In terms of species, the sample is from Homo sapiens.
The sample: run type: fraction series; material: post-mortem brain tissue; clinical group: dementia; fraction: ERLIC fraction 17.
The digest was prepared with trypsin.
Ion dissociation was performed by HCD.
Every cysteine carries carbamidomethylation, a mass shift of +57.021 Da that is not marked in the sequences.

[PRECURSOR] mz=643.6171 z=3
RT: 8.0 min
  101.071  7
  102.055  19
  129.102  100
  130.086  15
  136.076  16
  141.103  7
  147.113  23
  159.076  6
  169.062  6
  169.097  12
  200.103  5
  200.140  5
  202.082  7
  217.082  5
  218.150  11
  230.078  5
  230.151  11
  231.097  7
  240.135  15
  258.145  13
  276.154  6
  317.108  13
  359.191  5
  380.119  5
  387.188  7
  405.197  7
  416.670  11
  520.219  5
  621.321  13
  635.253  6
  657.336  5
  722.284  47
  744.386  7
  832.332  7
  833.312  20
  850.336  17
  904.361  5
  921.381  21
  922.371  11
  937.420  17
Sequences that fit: {"TKEYVSNDAAQSDDEEK": 0.99}
Modifications: none | Calculated mass: 1927.8283 Da | Bond coverage: 12 of 16 | Protein match: WD repeat-containing protein 44 (WDR44, Q5JSH3) | Protein positions: 392-408 | Taxon: Homo sapiens | Neutral mass: 1927.829 Da
Marked peaks: 129.102 y1-H2O | 722.284 y6 | 147.113 y1 | 921.381 y8 | 833.312 y7-NH3 | 102.055 immonium E | 850.336 y7 | 937.420 b8 | 136.076 immonium Y | 130.086 y1-NH3 | 317.108 internal SND | 258.145 y2-H2O | 621.321 b5 | 416.670 y7-H2O^2 | 230.151 b2 | 405.197 y3 | 101.071 immonium Q | 202.082 internal SN | 387.188 y3-H2O | 832.332 y7-H2O | 635.253 y5 | 276.154 y2 | 230.078 internal ND | 359.191 b3 | 520.219 y4 | 904.361 y8-NH3 | 200.103 internal AQ